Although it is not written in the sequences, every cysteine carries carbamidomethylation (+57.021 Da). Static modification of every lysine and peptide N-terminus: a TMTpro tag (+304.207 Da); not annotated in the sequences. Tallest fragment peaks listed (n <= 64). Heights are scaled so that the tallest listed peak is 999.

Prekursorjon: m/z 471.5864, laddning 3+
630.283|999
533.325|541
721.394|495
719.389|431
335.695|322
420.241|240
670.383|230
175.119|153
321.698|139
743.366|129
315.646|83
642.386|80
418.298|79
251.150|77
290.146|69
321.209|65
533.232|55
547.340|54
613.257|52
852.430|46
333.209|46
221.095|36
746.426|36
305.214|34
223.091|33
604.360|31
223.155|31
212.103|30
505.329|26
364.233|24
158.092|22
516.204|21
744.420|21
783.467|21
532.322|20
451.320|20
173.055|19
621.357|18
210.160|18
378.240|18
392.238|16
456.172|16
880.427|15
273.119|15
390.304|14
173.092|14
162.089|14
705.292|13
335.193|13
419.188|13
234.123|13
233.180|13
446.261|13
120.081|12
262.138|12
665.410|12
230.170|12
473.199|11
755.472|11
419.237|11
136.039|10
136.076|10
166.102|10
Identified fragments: y1 (175.12) | y2 (290.15) | y3 (419.19) | y4 (533.23) | y5 (630.28) | y5++ (315.65) | y6 (743.37) | y7 (880.43) | b1 (420.24) | b2 (533.33) | b3 (670.38) | b3++ (335.70) | b4 (783.47) | b4++ (392.24) | y1-NH3 (158.09) | y2-NH3 (273.12) | y4-NH3 (516.20) | y5-NH3 (613.26) | a2 (505.33) | a3 (642.39) | a4 (755.47) | int(PN) (212.10) | int(LH-CO) (223.16) | int(LH) (251.15) | int(LHI) (364.23) | int(PNED) (456.17) | whole tag (305.21)
Likeliest peptide: DLHIPNEDR, probability 99%
Molecular formula: C54[13C]7H98N16[15N]2O20
Calculated monoisotopic mass: 1411.7380 Da
Explained intensity: 64%
Protein: ubiquitinyl hydrolase 1 (Usp35, M0QWN7)
Residues the ladder does not order: none

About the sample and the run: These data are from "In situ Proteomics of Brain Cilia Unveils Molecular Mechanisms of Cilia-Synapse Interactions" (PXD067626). Sample origin: Mus musculus. Experimental condition: extract: streptavidin-enriched biotinylated proteins; fraction: fraction 1. The peptides result from digestion with trypsin. The fragments were produced by HCD.